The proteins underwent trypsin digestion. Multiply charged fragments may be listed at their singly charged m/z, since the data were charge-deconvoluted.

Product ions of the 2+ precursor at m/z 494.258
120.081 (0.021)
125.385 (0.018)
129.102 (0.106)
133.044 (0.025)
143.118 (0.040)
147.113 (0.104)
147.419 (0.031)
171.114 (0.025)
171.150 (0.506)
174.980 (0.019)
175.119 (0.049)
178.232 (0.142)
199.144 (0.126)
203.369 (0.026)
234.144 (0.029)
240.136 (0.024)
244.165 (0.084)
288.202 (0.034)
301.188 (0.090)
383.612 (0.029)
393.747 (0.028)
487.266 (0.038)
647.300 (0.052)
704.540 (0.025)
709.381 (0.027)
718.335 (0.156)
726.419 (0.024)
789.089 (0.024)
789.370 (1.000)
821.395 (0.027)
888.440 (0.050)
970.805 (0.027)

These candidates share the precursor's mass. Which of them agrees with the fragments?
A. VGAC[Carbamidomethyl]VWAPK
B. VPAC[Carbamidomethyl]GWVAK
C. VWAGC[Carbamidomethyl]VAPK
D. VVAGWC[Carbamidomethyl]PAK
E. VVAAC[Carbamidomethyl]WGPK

E, i.e. VVAAC[Carbamidomethyl]WGPK. Count of matched b and y ions: 3 for A, 2 for B, 3 for C, 5 for D and 9 for E.

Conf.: firm
Assigned peaks: y1-H2O 129.102; imm C(cam) 133.044; internal VA-CO 143.118; y1 147.113; internal VA 171.114; a2 171.150; b2 199.144; y2 244.165; y3 301.188; y4 487.266; y5 647.300; y6 718.335; y7 789.370; y8 888.440